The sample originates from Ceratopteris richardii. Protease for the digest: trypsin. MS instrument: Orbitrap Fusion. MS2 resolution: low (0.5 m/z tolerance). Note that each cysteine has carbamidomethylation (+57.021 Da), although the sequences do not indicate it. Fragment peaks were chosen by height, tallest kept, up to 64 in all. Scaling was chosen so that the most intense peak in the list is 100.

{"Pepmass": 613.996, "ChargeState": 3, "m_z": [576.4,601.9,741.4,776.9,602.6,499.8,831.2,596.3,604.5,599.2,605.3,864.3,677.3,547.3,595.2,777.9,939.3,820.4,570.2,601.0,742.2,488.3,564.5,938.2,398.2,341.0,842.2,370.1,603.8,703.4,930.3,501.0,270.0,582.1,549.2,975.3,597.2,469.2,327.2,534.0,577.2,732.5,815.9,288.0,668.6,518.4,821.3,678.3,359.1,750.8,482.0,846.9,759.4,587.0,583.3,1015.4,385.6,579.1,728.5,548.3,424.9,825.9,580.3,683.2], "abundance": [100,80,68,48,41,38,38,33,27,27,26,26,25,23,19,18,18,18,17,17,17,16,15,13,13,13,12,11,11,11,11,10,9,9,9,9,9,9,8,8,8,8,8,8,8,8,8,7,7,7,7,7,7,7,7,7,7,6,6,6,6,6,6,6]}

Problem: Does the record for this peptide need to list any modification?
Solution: Yes, specifically acetylation on the N-terminus.

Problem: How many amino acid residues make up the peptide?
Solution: 16 amino acid residues.

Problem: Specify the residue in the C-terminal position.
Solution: R, arginine.

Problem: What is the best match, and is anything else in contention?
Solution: [Acetyl]-ASSAQQQVVEHVVLFR
Match confidence: 99%
Alternative assignments: nothing close

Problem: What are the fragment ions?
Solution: 270.0 -> b3-18 | 288.0 -> b3 | 359.1 -> b4 | 469.2 -> b5-18 | 499.8 -> y8(2+) | 549.2 -> y9(2+) | 576.4 -> y15(3+) | 604.5 -> b11(2+) or y10-18(2+) | 677.3 -> y11(2+) | 703.4 -> b13(2+) | 732.5 -> y12-18(2+) | 741.4 -> y12(2+) | 776.9 -> y13(2+) | 820.4 -> y14(2+) | 842.2 -> b8 | 864.3 -> y15(2+)